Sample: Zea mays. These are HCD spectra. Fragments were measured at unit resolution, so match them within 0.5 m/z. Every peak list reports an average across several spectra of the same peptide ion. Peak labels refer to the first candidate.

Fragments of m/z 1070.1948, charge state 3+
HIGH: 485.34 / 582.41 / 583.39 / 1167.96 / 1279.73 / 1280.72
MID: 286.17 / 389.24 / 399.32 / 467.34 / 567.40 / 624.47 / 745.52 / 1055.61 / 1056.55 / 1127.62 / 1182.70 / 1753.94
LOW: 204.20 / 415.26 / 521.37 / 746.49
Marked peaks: 204.20 -> y2 | 399.32 -> b4 | 467.34 -> y5-H2O | 485.34 -> y5 | 567.40 -> b6-NH3 | 582.41 -> y6 | 583.39 -> y6 M+1 | 624.47 -> b7-NH3 | 745.52 -> y7 | 746.49 -> y7 M+1 | 1167.96 -> y24^2 | 1182.70 -> y12 | 1279.73 -> y13 | 1280.72 -> y13 M+1
Best hit: LGEVANGYAPASAAQSAYAHPPPTAAYPPPSGK
Estimated confidence: strong
PTMs: none; Calculated mass: 3207.5625 Da; Order not fixed by the main ion series: L1-V4, A5-A9, P10-H20, P22-A26, P29-S31, G32-K33